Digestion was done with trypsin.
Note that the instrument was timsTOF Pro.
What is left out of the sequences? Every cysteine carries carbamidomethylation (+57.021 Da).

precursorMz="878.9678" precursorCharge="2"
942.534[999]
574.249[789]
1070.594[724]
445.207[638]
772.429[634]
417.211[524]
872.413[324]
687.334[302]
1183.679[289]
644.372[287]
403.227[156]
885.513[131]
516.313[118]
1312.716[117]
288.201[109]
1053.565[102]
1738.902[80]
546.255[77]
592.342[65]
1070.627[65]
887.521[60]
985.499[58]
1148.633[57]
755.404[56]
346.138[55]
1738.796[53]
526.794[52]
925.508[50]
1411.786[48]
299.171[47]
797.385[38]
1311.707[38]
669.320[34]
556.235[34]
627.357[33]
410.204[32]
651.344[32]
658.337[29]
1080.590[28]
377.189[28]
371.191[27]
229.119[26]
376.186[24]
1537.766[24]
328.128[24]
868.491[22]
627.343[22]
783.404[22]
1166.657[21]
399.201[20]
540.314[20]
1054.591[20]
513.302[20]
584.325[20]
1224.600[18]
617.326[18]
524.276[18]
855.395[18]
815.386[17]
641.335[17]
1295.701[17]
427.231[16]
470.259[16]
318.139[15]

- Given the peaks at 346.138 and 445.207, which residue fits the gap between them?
  A difference of 99.069 is observed; it matches valine (V), residue mass 99.068.

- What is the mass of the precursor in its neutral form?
  1755.921 Da, where the mass equals 2 times (m/z − 1.00728).

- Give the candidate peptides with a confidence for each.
  [Gln->pyro-Glu]-QSFVELQGLQQLDLR (99%)

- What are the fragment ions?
  229.119: int(VE)
288.201: y2+
299.171: int(LQG)
328.128: b3-H2O+
346.138: b3+
371.191: int(ELQ)
376.186: int(FVE)
403.227: y3+
417.211: a4+
427.231: int(QGLQ)
445.207: b4+
470.259: int(VELQ)
516.313: y4+
526.794: y9-H2O++
546.255: a5+
556.235: b5-H2O+
574.249: b5+
592.342: y10++
627.343: y5-NH3+
644.372: y5+
669.320: b6-H2O+
687.334: b6+
755.404: y6-NH3+
772.429: y6+
797.385: b7-H2O+
815.386: b7+
868.491: y7-NH3+
872.413: b8+
885.513: y7+
925.508: y8-NH3+
942.534: y8+
985.499: b9+
1053.565: y9-NH3+
1070.594: y9+
1166.657: y10-NH3+
1183.679: y10+
1295.701: y11-NH3+
1312.716: y11+
1411.786: y12+

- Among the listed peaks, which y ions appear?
  y2, y3, y4, y5, y6, y7, y8, y9, y10, y11 and y12.

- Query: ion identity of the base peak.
  That's y8+ at m/z 942.534, in other words the last 8 residues (GLQQLDLR), charge 1+.

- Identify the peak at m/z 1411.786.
  m/z 1411.786: y12+, the last 12 residues (VELQGLQQLDLR), charge 1+.

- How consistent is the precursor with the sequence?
  The calculated m/z is 878.9651, so the error is +3.1 ppm.